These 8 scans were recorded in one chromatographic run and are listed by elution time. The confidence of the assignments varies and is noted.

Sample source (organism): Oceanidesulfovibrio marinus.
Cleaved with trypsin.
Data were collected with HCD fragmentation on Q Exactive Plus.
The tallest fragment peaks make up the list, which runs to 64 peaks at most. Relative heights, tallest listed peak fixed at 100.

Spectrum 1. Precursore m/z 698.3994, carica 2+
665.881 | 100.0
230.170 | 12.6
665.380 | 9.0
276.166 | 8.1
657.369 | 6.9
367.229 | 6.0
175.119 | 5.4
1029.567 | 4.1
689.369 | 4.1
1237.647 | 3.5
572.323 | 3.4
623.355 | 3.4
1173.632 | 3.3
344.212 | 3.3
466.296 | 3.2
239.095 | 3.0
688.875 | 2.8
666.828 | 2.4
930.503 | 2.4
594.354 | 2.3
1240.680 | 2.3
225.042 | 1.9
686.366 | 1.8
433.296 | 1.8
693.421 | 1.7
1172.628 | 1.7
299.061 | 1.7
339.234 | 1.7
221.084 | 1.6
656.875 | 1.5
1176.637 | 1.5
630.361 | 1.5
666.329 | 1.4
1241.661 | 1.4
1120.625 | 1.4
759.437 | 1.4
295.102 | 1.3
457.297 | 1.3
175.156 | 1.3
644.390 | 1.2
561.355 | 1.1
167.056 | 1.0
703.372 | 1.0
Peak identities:
175.119,y1
230.170,tag ion
276.166,y2
339.234,a1
367.229,b1
466.296,b2
594.354,b3
693.421,b4
703.372,y6
930.503,y8
1029.567,y9
1120.625,b8
Candidates:
1. [TMT6plex]-HVQVIANETR [confident]

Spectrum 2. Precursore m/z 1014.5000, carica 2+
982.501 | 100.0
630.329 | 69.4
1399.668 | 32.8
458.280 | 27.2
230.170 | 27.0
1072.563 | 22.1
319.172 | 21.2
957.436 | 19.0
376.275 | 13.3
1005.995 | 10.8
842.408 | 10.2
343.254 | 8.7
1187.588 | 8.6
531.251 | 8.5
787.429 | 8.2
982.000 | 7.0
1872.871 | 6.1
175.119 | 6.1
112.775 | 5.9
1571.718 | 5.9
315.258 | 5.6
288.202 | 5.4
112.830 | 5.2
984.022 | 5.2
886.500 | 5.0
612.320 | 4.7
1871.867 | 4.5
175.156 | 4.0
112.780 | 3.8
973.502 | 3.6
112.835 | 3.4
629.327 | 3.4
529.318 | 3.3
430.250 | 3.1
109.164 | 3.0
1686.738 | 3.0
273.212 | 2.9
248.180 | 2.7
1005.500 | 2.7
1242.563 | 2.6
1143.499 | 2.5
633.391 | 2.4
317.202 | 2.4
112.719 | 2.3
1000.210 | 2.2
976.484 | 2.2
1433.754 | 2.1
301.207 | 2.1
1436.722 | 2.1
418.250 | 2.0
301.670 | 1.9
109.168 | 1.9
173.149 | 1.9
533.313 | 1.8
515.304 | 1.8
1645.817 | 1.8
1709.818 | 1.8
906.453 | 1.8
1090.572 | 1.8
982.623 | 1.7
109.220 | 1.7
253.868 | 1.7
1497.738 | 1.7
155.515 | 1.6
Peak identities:
175.119,y1
230.170,tag ion
317.202,b1
319.172,y3
418.250,b2
531.251,y5
976.484,y10
982.000,prec-CH4SO^2+
982.501,prec-CH4SO^2+ 13C
Candidates:
1. [TMT6plex]-STM[Oxidation]LNC[Carbamidomethyl]VAGGFLPDSGR at M+1 [tentative]

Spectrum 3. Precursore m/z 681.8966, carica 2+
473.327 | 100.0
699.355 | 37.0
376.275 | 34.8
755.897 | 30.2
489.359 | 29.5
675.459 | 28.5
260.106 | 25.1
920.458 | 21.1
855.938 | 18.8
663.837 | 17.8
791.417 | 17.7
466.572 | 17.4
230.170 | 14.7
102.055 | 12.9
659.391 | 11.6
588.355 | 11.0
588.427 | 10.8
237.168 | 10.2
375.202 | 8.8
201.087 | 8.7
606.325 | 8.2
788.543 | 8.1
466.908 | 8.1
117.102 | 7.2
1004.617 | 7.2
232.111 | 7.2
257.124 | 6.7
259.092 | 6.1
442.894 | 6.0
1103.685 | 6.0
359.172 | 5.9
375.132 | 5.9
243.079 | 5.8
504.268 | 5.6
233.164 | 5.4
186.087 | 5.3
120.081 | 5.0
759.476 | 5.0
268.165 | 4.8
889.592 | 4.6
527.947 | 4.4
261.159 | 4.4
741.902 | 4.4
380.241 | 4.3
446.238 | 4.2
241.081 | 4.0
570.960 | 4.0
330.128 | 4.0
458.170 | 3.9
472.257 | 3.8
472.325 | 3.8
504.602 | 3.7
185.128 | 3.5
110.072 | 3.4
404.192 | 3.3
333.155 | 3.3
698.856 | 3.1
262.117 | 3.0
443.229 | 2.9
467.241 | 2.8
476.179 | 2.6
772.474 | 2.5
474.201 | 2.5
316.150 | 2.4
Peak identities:
230.170,tag ion
232.111,a2
260.106,b2
316.150,int VDT
359.172,b3
375.132,int C[Carbamidomethyl]VD
376.275,y1
474.201,b4
476.179,int C[Carbamidomethyl]VDT
489.359,y2
588.427,y3
675.459,y4
788.543,y5
889.592,y6
1004.617,y7
1103.685,y8
Candidates:
1. VC[Carbamidomethyl]VDTLSVLK[TMT6plex] [confident]

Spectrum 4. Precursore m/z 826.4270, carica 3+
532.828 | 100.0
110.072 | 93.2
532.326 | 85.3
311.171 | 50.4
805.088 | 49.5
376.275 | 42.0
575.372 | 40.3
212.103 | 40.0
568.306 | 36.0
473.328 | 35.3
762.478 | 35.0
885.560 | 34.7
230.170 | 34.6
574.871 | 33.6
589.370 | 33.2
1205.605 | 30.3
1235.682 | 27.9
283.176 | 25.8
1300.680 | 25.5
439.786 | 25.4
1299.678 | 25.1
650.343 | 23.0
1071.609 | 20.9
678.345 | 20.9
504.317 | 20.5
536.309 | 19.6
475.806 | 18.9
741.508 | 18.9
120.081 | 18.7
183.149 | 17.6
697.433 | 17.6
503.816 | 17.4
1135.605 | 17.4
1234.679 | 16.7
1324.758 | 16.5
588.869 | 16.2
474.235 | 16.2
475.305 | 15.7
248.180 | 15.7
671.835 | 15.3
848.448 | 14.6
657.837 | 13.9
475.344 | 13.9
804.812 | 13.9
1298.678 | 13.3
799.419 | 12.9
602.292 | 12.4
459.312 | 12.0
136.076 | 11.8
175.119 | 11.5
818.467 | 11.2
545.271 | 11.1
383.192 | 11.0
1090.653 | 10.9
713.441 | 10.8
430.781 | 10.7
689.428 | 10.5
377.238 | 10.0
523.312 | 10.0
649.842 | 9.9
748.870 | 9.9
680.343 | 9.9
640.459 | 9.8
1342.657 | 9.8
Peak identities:
110.072,imm. H
120.081,imm. F
230.170,tag ion
376.275,y1
377.238,b1
383.192,int PGVQ[Deamidated]
459.312,y2-CH4SO
523.312,y2
536.309,y8-CH4SO^2+
568.306,y8^2+
650.343,a3
671.835,b9^2+
678.345,b3
748.870,b11^2+
805.088,prec-CH4SO^3+
818.467,y5-CH4SO
848.448,b5
1071.609,y8-CH4SO
1135.605,y8
1205.605,b8
1342.657,b9
Candidates:
1. [TMT6plex]-FWDVALEDHPGVQ[Deamidated]MVM[Oxidation]K[TMT6plex] [leaning]
2. [TMT6plex]-FWDVALEDHPGVQ[Deamidated]M[Oxidation]VMK[TMT6plex] [doubtful]
The doubt is over which residue is modified.

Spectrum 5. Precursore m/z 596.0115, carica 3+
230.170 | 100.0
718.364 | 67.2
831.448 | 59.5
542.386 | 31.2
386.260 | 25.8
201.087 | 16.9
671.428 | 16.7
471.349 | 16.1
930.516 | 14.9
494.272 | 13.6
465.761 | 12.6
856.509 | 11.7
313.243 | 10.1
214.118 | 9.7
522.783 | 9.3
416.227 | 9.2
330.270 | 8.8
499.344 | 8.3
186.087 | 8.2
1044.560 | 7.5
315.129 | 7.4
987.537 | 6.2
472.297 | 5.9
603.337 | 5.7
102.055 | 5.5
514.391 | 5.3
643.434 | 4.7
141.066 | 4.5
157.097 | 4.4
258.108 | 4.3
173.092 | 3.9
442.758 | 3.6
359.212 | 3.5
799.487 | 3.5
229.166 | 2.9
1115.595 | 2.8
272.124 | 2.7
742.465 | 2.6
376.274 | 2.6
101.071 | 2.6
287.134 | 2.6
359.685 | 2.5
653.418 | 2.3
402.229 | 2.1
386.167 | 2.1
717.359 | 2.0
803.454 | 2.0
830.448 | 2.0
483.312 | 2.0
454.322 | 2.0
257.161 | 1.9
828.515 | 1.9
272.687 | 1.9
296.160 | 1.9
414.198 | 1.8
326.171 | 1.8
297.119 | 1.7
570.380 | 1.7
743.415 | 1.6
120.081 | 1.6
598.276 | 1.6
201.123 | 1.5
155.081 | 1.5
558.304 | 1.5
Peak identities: none made
Candidates: none found

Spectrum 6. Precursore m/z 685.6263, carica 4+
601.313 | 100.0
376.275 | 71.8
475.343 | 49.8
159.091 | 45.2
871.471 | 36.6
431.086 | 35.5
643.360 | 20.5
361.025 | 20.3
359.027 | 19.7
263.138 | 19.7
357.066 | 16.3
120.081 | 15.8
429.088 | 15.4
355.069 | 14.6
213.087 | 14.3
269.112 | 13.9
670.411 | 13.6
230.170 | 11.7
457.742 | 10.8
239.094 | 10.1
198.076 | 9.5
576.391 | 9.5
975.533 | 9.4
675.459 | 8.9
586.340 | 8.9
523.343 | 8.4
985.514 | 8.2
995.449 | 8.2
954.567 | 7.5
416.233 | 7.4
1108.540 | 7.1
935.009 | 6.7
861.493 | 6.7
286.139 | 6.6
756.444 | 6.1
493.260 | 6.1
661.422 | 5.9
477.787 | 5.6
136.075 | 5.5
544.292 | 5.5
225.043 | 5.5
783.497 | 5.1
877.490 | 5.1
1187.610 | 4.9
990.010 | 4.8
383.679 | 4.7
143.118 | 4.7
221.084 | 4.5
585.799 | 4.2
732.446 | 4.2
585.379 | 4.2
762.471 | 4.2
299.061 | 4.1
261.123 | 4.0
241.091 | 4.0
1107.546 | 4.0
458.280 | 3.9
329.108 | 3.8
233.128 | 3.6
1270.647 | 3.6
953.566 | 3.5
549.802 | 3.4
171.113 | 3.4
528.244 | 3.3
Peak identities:
120.081,imm. F
159.091,imm. W
230.170,tag ion
286.139,int GID
376.275,y1
458.280,b2
475.343,y2
528.244,int PPFAD
586.340,b3
643.360,b4
661.422,y3
756.444,b5
762.471,y4
871.471,b6
877.490,y5
935.009,y14^2+
Candidates:
1. [TMT6plex]-Q[Deamidated]VQGIDPPFADHTLIDTWVK[TMT6plex] [fairly confident]

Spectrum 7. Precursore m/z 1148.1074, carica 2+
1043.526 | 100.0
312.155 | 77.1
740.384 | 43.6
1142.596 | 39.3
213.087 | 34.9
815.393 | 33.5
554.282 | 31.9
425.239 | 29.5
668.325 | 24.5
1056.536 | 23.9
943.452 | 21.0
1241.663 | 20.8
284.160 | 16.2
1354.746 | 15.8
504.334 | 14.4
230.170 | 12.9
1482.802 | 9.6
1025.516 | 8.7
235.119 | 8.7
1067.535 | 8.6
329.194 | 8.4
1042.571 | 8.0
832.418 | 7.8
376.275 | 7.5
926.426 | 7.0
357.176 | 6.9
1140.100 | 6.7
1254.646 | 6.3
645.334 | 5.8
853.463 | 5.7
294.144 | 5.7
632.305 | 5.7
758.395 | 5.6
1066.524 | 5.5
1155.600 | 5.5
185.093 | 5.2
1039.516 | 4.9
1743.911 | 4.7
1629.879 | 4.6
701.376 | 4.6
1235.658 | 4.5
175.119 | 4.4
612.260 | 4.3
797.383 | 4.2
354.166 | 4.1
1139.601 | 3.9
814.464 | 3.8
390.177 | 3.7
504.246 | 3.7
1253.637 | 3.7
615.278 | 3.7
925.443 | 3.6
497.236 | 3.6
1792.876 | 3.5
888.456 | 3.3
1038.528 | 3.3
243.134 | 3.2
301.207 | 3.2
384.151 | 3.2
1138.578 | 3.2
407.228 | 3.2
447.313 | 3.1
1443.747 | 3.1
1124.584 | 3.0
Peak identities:
230.170,tag ion
301.207,b1
376.275,y1
504.334,y2
701.376,b5
814.464,b6
853.463,y5
1042.571,b8
1253.637,y8
Candidates:
1. [TMT6plex]-AGQSQILDWVDSFDQK[TMT6plex] [leaning]

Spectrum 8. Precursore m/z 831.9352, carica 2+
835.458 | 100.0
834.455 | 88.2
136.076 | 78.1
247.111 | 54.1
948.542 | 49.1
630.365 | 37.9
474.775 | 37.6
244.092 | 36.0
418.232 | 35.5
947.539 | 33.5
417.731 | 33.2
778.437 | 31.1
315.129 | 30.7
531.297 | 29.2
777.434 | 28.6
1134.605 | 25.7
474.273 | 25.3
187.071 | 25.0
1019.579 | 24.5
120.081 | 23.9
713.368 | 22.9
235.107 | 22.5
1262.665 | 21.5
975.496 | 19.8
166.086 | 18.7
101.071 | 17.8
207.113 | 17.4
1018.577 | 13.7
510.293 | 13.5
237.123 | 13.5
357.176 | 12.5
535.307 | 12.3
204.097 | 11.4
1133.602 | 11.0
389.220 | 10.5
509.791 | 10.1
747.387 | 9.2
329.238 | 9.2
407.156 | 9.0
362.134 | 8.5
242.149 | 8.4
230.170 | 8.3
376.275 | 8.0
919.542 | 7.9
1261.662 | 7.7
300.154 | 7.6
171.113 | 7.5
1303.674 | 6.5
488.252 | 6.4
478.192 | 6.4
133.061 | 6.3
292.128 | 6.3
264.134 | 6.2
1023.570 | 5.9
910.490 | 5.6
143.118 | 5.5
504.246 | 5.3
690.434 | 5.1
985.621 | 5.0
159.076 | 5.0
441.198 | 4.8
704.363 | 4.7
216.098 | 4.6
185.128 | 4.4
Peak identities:
101.071,imm. Q
120.081,imm. F
230.170,tag ion
247.111,y2
488.252,y4
535.307,b3
747.387,b5
975.496,b7
1303.674,b10
Candidates:
1. [TMT6plex]-ASFPDLDLSQIPM [tentative]